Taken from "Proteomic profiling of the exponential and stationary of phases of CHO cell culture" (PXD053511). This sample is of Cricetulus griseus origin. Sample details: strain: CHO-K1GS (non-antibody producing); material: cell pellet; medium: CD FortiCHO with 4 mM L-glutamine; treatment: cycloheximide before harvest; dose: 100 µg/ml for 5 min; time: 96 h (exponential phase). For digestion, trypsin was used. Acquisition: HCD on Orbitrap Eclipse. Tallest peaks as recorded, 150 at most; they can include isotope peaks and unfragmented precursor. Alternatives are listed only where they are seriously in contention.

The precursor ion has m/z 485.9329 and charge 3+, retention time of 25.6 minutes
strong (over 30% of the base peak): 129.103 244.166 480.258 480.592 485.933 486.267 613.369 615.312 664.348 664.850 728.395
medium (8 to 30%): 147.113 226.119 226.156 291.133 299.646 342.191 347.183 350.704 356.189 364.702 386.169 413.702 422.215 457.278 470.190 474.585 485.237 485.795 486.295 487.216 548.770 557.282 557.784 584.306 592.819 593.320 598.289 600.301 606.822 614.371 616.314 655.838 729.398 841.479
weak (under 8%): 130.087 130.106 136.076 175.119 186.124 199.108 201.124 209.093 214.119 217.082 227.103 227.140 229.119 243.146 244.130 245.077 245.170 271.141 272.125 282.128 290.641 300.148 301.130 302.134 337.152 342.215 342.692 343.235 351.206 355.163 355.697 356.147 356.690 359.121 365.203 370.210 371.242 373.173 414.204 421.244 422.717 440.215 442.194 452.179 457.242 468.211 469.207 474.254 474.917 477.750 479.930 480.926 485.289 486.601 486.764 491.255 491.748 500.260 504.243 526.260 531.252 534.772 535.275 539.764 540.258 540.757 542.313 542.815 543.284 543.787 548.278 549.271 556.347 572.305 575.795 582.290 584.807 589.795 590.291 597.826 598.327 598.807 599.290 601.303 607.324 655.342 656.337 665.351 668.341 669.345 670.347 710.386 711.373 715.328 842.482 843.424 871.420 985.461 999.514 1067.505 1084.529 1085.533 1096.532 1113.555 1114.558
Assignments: y(1)-H2O (129.103), y(1)-NH3 (130.087), y(1)-H2O isotope (130.106), y(1) (147.113), int VN-CO (186.124), int ID-CO (201.124), int VN (214.119), int DE-CO (217.082), b(2)-H2O (226.119), y(2)-H2O (226.156), b(2)-NH3 (227.103), y(2)-NH3 (227.140), int ID (229.119), int NK (243.146), b(2) (244.130), y(2) (244.166), int DE (245.077), y(2) isotope (245.170), int GVN (271.141), int DGV (272.125), b(5)-NH3²⁺ (299.646), b(5)-NH3²⁺ isotope (300.148), y(3) (343.235), b(3)-H2O (355.163), b(6)-H2O²⁺ (355.697), b(3)-NH3 (356.147), b(6)-NH3²⁺ (356.189), b(6)-NH3²⁺ isotope (356.690), int DEN (359.121), b(6)²⁺ (364.702), b(6)²⁺ isotope (365.203), int GVNV (370.210), b(3) (373.173), int DGVN (386.169), b(7)-NH3²⁺ (413.702), b(7)-NH3²⁺ isotope (414.204), y(8)²⁺ (421.244), b(7)²⁺ (422.215), b(7)²⁺ isotope (422.717), y(4) (457.278), b(4)-H2O (469.207), b(4)-NH3 (470.190), prec-H2O³⁺ (479.930), prec-NH3³⁺ (480.258), prec-NH3³⁺ isotope (480.592), prec-NH3³⁺ 2nd isotope (480.926), prec³⁺ (485.933), prec³⁺ isotope (486.267), prec³⁺ 2nd isotope (486.601), int DENK (487.216), b(9)-H2O²⁺ (491.255), b(9)-NH3²⁺ (491.748), b(9)²⁺ (500.260), y(10)²⁺ (542.313), y(10)²⁺ isotope (542.815), b(10)-H2O²⁺ (548.278), b(10)-NH3²⁺ (548.770), b(10)-NH3²⁺ isotope (549.271), y(5) (556.347), b(10)²⁺ (557.282), b(10)²⁺ isotope (557.784), y(11)-H2O²⁺ (597.826), b(5)-NH3 (598.289), y(11)-H2O²⁺ isotope (598.327), b(5)-NH3 isotope (599.290), b(11)²⁺ (606.822), b(11)²⁺ isotope (607.324), y(6) (613.369), y(6) isotope (614.371), b(5) (615.312), b(5) isotope (616.314), b(12)²⁺ (655.342), y(12)-NH3²⁺ (655.838), y(12)-NH3²⁺ isotope (656.337), y(12)²⁺ (664.348), y(12)²⁺ isotope (664.850), y(12)²⁺ 2nd isotope (665.351), b(6)-H2O (710.386), b(6)-NH3 (711.373), b(6) (728.395), b(6) isotope (729.398), y(8) (841.479), y(8) isotope (842.482), b(7) (843.424), b(9) (999.514), b(10)-NH3 (1096.532), b(10) (1113.555), b(10) isotope (1114.558)
Best hit: KDENKIDGVNVPK - secure
Modified residues: none
Chemical formula: C62H106N18O22
Monoisotopic mass: 1454.7729 Da
Backbone bonds with an ion: 11 of 12
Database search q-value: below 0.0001
Protein match: Eukaryotic translation initiation factor 4B (Eif4b, G3IH96)
Position in protein: 530-542
Protein's organism: Cricetulus griseus
Observed mass: 1454.777 Da